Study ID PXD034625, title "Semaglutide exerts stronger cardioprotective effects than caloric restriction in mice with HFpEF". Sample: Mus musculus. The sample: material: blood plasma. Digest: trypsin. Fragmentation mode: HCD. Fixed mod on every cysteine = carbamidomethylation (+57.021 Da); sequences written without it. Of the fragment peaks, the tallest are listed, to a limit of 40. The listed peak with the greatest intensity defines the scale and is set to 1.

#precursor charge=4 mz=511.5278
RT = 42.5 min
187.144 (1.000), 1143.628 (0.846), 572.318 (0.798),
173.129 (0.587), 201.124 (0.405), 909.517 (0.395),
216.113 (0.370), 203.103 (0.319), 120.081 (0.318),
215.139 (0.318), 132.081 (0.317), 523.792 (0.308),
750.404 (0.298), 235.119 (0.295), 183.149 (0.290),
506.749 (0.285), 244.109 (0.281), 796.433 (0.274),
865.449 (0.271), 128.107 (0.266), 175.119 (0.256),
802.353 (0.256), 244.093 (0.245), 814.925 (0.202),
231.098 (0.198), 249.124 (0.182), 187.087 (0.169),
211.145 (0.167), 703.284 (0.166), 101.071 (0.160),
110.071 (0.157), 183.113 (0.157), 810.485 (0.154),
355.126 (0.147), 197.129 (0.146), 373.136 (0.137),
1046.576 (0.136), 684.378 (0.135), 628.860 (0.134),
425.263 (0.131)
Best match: VTLTEDQLPHLEEIHIR (prob. 0.99)
Chemical formula: C90H147N25O29 | Precursor mass error: +1.2 ppm | Bonds covered: 11 of 16 | Measured neutral mass: 2042.082 Da | Residues whose order the peaks leave open: V1-T2, D6-Q7, E12-I14, H15-I16
Interpreted peaks: imm Q 101.071 | imm H 110.071 | a2 173.129 | y1 175.119 | b2-H2O 183.113 | LP-CO internal 183.149 | TL-CO internal 187.144 | TL-H2O internal 197.129 | b2 201.124 | TE-CO internal 203.103 | LP internal 211.145 | TL internal 215.139 | TE internal 231.098 | PH internal 235.119 | DQ internal 244.093 | EDQ-H2O internal 355.126 | EDQ internal 373.136 | y3 425.263 | y8^2 523.792 | y9^2 572.318 | y10^2 628.860 | y11-NH3^2 684.378 | y12^2 750.404 | y6 796.433 | y13^2 814.925 | y14^2 865.449 | y7 909.517 | y8 1046.576 | y9 1143.628